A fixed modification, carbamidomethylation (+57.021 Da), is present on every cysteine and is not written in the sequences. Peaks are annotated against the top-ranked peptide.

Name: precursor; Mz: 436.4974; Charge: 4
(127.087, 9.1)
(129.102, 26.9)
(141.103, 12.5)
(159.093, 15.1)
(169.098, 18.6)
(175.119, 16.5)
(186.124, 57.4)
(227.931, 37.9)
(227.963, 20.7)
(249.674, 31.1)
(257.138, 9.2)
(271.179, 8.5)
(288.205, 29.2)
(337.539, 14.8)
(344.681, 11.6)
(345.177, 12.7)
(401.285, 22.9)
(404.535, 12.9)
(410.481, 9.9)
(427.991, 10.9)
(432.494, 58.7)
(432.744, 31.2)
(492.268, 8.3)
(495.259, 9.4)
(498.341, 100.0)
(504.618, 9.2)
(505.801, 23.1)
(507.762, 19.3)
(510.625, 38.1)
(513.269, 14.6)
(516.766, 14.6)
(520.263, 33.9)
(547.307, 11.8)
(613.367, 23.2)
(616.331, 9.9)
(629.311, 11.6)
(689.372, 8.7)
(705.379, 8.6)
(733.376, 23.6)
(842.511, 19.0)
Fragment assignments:
ion	m/z
y1 +R	175.119
y2 +L	288.205
y3 +L	401.285
y4 +P	498.341
y4^2+	249.674
y5 +D	613.367
y7 +TK	842.511
y9^2+ +PA	505.801
y9^3+	337.539
y13^3+	510.625
b6	733.376
y2-NH3	271.179
a2	186.124
a6	705.379
internal PA-CO	141.103
internal PA	169.098
internal TKD	345.177
internal PATKD	513.269
internal PREH	520.263
Proposed peptide: NVPREHPATKDPLLR [99%]
Backbone bonds with an ion: 8 of 14; Organism: Mus musculus; Neutral mass: 1741.960 Da

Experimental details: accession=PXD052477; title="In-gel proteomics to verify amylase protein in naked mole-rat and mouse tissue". Species listed for the study: Mus musculus and Heterocephalus glaber. Conditions of this sample: extract: in-gel tryptic digest. For digestion, trypsin was used. Mass spectrometer Orbitrap Exploris 480, fragmentation HCD.